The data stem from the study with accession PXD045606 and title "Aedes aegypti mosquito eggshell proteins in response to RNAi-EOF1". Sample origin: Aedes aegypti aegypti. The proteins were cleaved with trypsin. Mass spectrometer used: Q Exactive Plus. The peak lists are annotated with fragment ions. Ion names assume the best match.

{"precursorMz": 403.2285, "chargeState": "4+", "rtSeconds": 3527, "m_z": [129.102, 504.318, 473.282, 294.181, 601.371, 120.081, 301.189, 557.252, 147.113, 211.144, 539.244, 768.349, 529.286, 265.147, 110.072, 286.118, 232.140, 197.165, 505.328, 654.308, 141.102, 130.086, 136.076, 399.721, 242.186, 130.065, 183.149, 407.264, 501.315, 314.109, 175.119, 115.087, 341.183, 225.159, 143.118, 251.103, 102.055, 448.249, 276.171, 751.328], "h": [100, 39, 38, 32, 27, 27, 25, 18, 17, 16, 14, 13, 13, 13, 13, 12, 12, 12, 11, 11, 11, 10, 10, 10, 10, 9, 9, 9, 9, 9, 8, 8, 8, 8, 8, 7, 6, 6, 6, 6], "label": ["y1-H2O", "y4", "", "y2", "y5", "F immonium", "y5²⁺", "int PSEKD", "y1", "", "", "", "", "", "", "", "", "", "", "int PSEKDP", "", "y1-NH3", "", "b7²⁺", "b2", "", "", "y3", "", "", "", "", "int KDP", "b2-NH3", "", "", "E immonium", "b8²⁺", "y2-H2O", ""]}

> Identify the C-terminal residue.
K, that is, lysine.

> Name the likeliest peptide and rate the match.
1. KLPSEKDPNPPLFK	99%

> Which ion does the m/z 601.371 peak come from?
Assignment for m/z 601.371: y5, i.e. the last 5 residues (PPLFK), charge 1+.

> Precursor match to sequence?
We calculate m/z 403.2292, so the error is -1.6 ppm.

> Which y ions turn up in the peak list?
y1, y2, y3, y4 and y5.